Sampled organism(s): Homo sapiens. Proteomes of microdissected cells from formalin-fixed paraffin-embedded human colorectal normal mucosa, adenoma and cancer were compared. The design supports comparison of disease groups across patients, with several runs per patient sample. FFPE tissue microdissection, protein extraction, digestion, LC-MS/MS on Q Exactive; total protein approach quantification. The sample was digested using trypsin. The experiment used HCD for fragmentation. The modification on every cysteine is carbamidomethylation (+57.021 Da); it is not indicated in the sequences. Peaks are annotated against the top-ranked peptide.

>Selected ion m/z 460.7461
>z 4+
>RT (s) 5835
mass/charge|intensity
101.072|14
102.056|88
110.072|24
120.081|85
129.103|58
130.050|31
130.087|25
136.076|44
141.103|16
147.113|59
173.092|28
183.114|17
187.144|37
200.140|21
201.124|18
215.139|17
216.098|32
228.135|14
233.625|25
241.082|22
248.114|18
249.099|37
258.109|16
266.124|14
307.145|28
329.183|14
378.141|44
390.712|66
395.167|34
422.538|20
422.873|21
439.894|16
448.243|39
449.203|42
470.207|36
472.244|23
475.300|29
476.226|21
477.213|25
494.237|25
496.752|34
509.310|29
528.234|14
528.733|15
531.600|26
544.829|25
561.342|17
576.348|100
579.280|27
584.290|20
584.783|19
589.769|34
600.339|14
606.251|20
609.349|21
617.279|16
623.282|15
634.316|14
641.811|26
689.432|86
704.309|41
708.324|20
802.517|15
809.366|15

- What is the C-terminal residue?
  That is lysine (K).

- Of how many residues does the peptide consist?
  The peptide has 16 residues.

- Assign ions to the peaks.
  147.11 → y1
475.30 → y4
576.35 → y5
689.43 → y6
802.52 → y7
509.31 → y9++
544.83 → y10++
609.35 → y11++
266.12 → b2
395.17 → b3
494.24 → b4
623.28 → b5
129.10 → y1-H2O
130.09 → y1-NH3
600.34 → y11-H2O++
248.11 → b2-H2O
249.10 → b2-NH3
378.14 → b3-NH3
476.23 → b4-H2O
477.21 → b4-NH3
606.25 → b5-NH3
101.07 → a1
329.18 → int TNI
102.06 → immonium E
110.07 → immonium H

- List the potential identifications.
    QHEVEEATNILTATRK: very strong, 99%
Probably co-isolated: TLQEVTEMDSVK, charge 3, m/z 460.56; its peaks: b2 215.14, y4 448.24, b4 472.24, y5 579.28, y6 708.32